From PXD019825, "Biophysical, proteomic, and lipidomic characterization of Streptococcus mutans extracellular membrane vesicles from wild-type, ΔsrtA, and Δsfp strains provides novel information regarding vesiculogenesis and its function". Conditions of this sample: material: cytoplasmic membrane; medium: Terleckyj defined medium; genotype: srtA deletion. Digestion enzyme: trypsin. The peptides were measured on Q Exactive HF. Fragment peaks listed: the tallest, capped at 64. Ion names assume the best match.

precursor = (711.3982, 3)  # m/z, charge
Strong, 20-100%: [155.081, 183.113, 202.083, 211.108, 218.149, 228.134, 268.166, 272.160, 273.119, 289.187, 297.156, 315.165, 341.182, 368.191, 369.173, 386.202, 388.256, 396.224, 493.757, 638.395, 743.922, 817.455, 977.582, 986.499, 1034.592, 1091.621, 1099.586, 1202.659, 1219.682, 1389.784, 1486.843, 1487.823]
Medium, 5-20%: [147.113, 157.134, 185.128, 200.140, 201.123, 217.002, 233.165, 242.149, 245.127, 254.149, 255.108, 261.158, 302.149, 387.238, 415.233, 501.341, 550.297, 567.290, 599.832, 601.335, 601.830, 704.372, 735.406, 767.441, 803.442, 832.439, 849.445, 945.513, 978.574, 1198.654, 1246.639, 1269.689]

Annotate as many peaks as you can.
* 147.113 = y1
* 218.149 = y2
* 289.187 = y3
* 388.256 = y4
* 501.341 = y5
* 638.395 = y6
* 767.441 = y7
* 977.582 = y9
* 1034.592 = y10
* 1091.621 = y11
* 1219.682 = y12
* 1389.784 = y14
* 1486.843 = y15
* 743.922 = y15^2+
* 817.455 = y16^2+
* 228.134 = b2
* 315.165 = b3
* 386.202 = b4
* 201.123 = y2-NH3
* 272.160 = y3-NH3
* 1202.659 = y12-NH3
* 601.335 = y12-H2O^2+
* 601.830 = y12-NH3^2+
* 735.406 = y15-NH3^2+
* 211.108 = b2-NH3
* 297.156 = b3-H2O
* 368.191 = b4-H2O
* 369.173 = b4-NH3
* 200.140 = a2
* 155.081 = PG internal
* 157.134 = AI-CO internal
* 185.128 = AI internal
* 202.083 = NS internal
* 233.165 = IF-CO internal
* 242.149 = LQ internal
* 245.127 = FP internal
* 255.108 = NSA-H2O internal
* 261.158 = IF internal
* 268.166 = PGL internal
* 273.119 = NSA internal
* 302.149 = FPG internal
* 396.224 = PGLQ internal
* 415.233 = IFPG internal

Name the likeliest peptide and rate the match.
INSAIFPGLQGGPLEHIVAAK [99%]